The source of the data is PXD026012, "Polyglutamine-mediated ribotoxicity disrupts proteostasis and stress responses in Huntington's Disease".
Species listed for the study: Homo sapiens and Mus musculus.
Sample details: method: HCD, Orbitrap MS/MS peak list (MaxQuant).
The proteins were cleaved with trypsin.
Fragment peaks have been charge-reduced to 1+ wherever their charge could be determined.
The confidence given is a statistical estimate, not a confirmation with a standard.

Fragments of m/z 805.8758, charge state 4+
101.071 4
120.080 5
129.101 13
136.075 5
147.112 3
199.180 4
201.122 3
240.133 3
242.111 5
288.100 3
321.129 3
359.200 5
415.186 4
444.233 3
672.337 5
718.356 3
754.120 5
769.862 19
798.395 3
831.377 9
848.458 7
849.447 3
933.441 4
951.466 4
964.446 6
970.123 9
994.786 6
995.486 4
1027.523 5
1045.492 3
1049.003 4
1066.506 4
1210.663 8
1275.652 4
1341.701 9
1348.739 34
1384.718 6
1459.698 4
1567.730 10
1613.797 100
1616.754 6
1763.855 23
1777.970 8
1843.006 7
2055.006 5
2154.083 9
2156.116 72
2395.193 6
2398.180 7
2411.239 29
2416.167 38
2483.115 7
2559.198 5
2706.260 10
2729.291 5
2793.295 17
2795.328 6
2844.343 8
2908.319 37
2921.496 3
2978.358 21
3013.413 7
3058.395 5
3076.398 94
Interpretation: SGPADSFNDRVFASEM[+15.9949]NAGIIKTDQNYEK
ID confidence: very likely, 90%
Monoisotopic mass: 3219.4779 Da; Bond coverage: 8 of 28; Measured neutral mass: 3219.474 Da
Annotated peaks:
y1	147.112
y17^2	964.446
y22	2559.198
y23	2706.260
y24	2793.295
y25	2908.319
y27	3076.398
y27^4	769.862
b3	242.111
y1-H2O	129.101
y24-CH4SO	2729.291
y27-H2O	3058.395
imm(Q)	101.071
imm(F)	120.080
imm(Y)	136.075